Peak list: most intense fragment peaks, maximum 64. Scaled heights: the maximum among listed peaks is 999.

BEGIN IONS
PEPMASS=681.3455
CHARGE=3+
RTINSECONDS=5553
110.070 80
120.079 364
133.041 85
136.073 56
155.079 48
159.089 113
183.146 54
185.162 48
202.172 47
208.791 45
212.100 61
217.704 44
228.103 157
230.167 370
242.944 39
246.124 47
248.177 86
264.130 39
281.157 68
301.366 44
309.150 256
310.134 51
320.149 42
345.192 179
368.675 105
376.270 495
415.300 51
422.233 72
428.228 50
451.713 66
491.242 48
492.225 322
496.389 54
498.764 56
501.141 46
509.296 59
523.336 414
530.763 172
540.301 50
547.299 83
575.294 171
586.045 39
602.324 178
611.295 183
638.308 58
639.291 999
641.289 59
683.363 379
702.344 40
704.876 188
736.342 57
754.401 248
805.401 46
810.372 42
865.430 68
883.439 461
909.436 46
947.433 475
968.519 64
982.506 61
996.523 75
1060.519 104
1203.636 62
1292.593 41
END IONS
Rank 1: (tmt)-N(deam)M(ox)FPPNLVEAC(cam)FK(tmt)
Assignment confidence: 99%
Mods: a TMT 6/10/11-plex tag on the N-terminus, deamidation on N1, oxidation on M2, carbamidomethylation on C11 and a TMT 6/10/11-plex tag on K13; Theoretical neutral mass: 2041.0419 Da; Precursor error: -13.3 ppm; Bond coverage: 11 of 12
Marked peaks: y1 376.27; y2 523.34; y3 683.36; y4 754.40; y5 883.44; y6 982.51; b1 345.19; b2 492.23; b3 639.29; b4 736.34; b6 947.43; b7 1060.52; y5-H2O 865.43; b2-CH4SO 428.23; b3-CH4SO 575.29; b7-CH4SO 996.52; a3 611.30; PN internal 212.10; PPN internal 309.15; PPNL internal 422.23; immonium F 120.08; immonium C(cam) 133.04; cleaved tag 230.17

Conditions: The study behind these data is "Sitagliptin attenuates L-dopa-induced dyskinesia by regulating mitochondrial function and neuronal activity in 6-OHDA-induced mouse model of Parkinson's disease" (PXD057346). The sample was prepared from Mus musculus. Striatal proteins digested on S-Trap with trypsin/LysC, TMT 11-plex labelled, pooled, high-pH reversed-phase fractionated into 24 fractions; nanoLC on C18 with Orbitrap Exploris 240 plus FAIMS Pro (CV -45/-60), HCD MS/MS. Experimental condition: run type: fraction series; material: striatum; mixed conditions: vehicle + L-dopa and sitagliptin + L-dopa; fraction: fraction 09. Digestion was done with trypsin. Note that the data were acquired on Orbitrap Exploris 240 with HCD fragmentation.